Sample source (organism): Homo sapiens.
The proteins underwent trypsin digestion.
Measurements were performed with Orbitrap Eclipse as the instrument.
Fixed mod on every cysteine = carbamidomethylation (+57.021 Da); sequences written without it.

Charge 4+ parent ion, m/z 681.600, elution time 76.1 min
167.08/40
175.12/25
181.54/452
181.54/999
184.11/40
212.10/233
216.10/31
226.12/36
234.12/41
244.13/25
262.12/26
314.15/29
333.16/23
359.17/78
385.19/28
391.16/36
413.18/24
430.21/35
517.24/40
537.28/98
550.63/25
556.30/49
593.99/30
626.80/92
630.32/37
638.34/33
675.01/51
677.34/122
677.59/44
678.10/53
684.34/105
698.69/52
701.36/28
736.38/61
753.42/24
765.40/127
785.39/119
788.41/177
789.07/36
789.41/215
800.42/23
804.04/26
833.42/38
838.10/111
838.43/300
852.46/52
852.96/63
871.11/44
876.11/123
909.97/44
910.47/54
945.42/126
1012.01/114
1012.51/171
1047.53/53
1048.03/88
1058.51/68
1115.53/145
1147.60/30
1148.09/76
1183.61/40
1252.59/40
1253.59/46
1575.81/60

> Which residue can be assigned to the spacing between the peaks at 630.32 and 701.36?
Observed difference: 71.04. Matching residue: alanine (A). Residue mass: 71.04.

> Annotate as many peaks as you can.
175.12: y1, 184.11: a2, 212.10: b2, 234.12: int. NF-CO, 244.13: int. DK, 262.12: int. NF, 333.16: int. NFA, 359.17: b3, 391.16: int. AGFD, 413.18: b4-NH3, 430.21: b4, 517.24: b5, 537.28: y5, 626.80: y11²⁺, 630.32: b6, 675.01: y18³⁺, 677.34: precursor-NH3⁴⁺, 677.59: precursor-NH3⁴⁺ iso1, 684.34: y6, 698.69: y19³⁺, 701.36: b7, 736.38: y20³⁺, 765.40: y21³⁺, 785.39: y7, 788.41: y14²⁺, 789.07: y22³⁺, 838.10: y23³⁺, 838.43: y23³⁺ iso1, 852.46: y15²⁺, 852.96: y15²⁺ iso1, 876.11: y24³⁺, 909.97: y16²⁺, 910.47: y16²⁺ iso1, 945.42: y8, 1012.01: y18²⁺, 1012.51: y18²⁺ iso1, 1047.53: y19²⁺, 1048.03: y19²⁺ iso1, 1058.51: y9, 1115.53: y10, 1147.60: y21²⁺, 1148.09: y21²⁺ iso1, 1252.59: y11, 1253.59: y11 iso1, 1575.81: y14

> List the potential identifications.
PNFASLAGFDKPILHGLCTFGFSAR - confident

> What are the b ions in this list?
b2, b3, b4, b5, b6 and b7.